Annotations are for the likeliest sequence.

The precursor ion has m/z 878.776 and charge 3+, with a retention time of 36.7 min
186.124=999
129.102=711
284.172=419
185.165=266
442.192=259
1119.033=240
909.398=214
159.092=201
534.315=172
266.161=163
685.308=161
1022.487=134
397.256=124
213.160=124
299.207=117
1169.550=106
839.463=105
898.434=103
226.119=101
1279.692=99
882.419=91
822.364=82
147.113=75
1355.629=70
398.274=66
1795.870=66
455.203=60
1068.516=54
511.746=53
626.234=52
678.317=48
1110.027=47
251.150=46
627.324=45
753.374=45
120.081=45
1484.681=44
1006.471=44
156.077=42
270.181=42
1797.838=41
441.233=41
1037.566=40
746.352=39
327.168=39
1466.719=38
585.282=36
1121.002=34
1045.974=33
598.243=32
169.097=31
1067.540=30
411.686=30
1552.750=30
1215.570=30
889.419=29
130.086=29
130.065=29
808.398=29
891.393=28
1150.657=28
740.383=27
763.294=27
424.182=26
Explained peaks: 147.113 [y1 +K], 284.172 [y2 +H], 397.256 [y3 +I], 534.315 [y4 +H], 685.308 [y5 +C(+47.98)], 822.364 [y6 +H], 411.686 [y6++], 909.398 [y7 +S], 455.203 [y7++], 1022.487 [y8 +L], 511.746 [y8++], 1169.550 [y9 +F], 585.282 [y9++], 1355.629 [y10 +W], 678.317 [y10++], 1484.681 [y11 +E], 1795.870 [y14 +PTL], 898.434 [y14++], 1006.471 [y16++ +TD], 1119.033 [y18++ +PQ], 213.160 [b2 +VL], 270.181 [b3 +G], 398.274 [b4 +K], 839.463 [b8], 1037.566 [b10 +PT], 1150.657 [b11 +L], 1279.692 [b12 +E], 129.102 [y1-H2O], 130.086 [y1-NH3], 266.161 [y2-H2O], 891.393 [y7-H2O], 889.419 [y14-H2O++], 1110.027 [y18-H2O++], 185.165 [a2], 186.124 [int. GK], 226.119 [int. PQ], 251.150 [int. HI], 299.207 [int. LGK], 327.168 [int. PQT], 441.233 [int. PTLE], 442.192 [int. PQTD], 120.081 [immonium F], 159.092 [immonium W]
Interpretation: VLGKPQTDPTLEWFLSHC(+47.98)HIHK
Estimated confidence: probable, 90%
Modifications: trioxidation on C18; Matched intensity: 88%; Bonds covered: 17 of 21; Species: Escherichia coli; Precursor neutral mass: 2633.306 Da

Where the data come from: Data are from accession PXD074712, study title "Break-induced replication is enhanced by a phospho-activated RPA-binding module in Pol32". Organisms in this study: Escherichia coli and Saccharomyces cerevisiae. Conditions of this sample: material: recombinant Trx-Pol32 RBM (aa 248-264) fusion protein expressed in E. coli; treatment: in vitro kinase reaction with TAP-tagged Cdc7. Digestion: trypsin. Spectra from Orbitrap Exploris 480, fragmentation method HCD.